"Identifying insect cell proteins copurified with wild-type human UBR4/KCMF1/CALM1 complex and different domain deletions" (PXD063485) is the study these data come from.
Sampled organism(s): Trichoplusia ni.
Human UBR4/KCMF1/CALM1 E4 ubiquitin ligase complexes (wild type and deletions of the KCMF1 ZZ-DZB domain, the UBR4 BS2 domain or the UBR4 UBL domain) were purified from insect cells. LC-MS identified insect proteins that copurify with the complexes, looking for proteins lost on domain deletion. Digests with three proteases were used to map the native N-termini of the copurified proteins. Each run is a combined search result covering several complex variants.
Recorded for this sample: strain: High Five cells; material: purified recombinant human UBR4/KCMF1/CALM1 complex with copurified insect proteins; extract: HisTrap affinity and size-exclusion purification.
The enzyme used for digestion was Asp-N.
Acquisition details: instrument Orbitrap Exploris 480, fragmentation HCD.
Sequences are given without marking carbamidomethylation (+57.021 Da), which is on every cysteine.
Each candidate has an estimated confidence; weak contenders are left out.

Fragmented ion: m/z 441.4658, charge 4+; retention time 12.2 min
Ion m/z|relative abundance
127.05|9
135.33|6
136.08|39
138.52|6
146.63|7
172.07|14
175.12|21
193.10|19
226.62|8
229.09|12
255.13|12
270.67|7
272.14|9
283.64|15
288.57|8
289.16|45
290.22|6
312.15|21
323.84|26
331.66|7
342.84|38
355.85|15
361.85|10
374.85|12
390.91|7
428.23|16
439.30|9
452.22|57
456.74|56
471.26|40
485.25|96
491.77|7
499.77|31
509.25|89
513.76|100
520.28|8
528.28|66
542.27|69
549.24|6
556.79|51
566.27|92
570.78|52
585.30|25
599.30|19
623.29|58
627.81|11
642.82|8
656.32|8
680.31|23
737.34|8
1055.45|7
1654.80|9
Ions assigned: 452.22 y3 +NRY; 226.62 y3^2+; 509.25 y4 +G; 255.13 y4^2+; 513.76 y8^2+; 342.84 y8^3+; 272.14 b4^2+; 737.34 b6 +GH; 627.81 b10^2+; 656.32 b11^2+ +G; 136.08 imm Y
Likeliest peptide: DDRRGHRPTYGNRY
How sure: 90%
Modifications: none
Theoretical neutral mass: 1761.8408 Da
Precursor error: -3.8 ppm
Matched intensity: 27%
From protein: Uncharacterized protein LOC113500256 (LOC113500256, A0A7E5W9A5)
Protein positions: 105-118
Precursor neutral mass: 1761.834 Da